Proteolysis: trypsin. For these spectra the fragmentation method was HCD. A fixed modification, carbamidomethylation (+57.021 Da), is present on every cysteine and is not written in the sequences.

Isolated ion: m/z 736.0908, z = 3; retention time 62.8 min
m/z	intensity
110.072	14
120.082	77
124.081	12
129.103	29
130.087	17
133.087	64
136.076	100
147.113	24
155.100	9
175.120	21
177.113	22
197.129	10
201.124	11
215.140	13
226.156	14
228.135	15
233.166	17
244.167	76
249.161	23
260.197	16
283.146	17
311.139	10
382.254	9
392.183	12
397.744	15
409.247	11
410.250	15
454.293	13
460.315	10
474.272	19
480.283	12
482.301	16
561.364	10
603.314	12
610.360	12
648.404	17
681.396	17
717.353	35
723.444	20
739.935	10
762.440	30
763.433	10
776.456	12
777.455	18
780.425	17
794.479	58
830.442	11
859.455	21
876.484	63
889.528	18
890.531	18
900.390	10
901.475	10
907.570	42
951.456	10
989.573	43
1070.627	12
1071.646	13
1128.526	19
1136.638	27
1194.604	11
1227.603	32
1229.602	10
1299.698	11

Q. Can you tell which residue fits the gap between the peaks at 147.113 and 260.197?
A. Difference 113.084, in line with leucine or isoleucine (L/I) (residue mass 113.084).

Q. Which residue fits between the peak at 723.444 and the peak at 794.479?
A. Measured gap 71.035 versus residue mass 71.037: a match to alanine (A).

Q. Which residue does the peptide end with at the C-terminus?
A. Lysine, written K.

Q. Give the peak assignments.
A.
- 120.082: imm(F)
- 129.103: y1-H2O
- 130.087: y1-NH3
- 136.076: imm(Y)
- 147.113: y1
- 201.124: LS internal
- 228.135: LN internal
- 260.197: y2
- 283.146: YF-CO internal
- 311.139: YF internal
- 460.315: y4
- 482.301: PLSLA internal
- 561.364: y5
- 610.360: PLSLAQ internal
- 648.404: y6
- 723.444: b7
- 762.440: y7
- 777.455: b8-NH3
- 794.479: b8
- 859.455: y8-NH3
- 876.484: y8
- 890.531: b9-NH3
- 907.570: b9
- 989.573: y9
- 1070.627: b10
- 1136.638: y10
- 1299.698: y11

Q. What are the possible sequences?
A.
* LPLSLAQALYFLNNSTSLLK [confident]

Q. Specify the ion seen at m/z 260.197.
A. The ion observed at m/z 260.197 is y2. It represents the last 2 residues (LK), charge 1+.

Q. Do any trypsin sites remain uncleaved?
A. None present.

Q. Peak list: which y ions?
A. y1, y2, y4, y5, y6, y7, y8, y9, y10 and y11.

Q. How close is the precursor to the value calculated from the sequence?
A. Error +4.4 ppm vs. calculated m/z 736.0876.